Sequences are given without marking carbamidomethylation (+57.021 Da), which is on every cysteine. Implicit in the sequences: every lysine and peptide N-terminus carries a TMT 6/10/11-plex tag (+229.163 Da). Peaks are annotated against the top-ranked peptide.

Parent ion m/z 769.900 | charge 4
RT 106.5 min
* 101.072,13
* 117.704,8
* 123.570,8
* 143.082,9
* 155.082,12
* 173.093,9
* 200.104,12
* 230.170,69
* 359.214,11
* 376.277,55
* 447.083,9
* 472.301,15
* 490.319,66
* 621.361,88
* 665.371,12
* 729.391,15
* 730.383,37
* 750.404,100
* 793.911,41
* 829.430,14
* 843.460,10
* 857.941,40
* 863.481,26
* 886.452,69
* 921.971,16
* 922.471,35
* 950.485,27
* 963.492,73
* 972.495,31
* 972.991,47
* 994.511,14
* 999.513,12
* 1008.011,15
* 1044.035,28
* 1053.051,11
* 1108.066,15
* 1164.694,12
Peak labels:
* 101.07 = Imm-Q
* 143.08 = internal AA
* 155.08 = internal AT-H2O
* 173.09 = internal AT
* 200.10 = internal AQ
* 230.17 = whole tag
* 359.21 = b1
* 376.28 = y1
* 472.30 = b2
* 490.32 = y2
* 621.36 = y3
* 729.39 = b10²⁺
* 730.38 = b4
* 750.40 = y4
* 793.91 = b11²⁺
* 829.43 = b12²⁺
* 843.46 = b5
* 857.94 = b13²⁺
* 863.48 = y5
* 886.45 = b14²⁺
* 921.97 = b15²⁺
* 922.47 = y16-H2O²⁺
* 963.49 = b16-H2O²⁺
* 972.50 = b16²⁺
* 972.99 = b16²⁺ 13C
* 1008.01 = b17²⁺
Likeliest peptide: ELEEISERLEEAGGATAAQIEMNK (99%)
Mods: only the fixed ones
Elemental formula: C124[13C]8H220N32[15N]2O47S
Calculated mass: 3075.5800 Da
Intensity explained: 86%
Backbone bonds with an ion: 17 of 23
Observed mass: 3075.571 Da
Order taken from the database: S6-E10, A18-Q19

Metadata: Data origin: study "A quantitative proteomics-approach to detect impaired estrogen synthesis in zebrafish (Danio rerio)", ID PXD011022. Organism: Danio rerio. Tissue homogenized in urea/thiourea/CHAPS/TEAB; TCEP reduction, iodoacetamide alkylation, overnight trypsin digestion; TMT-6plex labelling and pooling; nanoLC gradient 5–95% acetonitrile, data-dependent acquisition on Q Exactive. Sample details: material: testis; time: 21 days exposure. Proteolytic enzyme: trypsin. The instrument in this experiment was Q Exactive.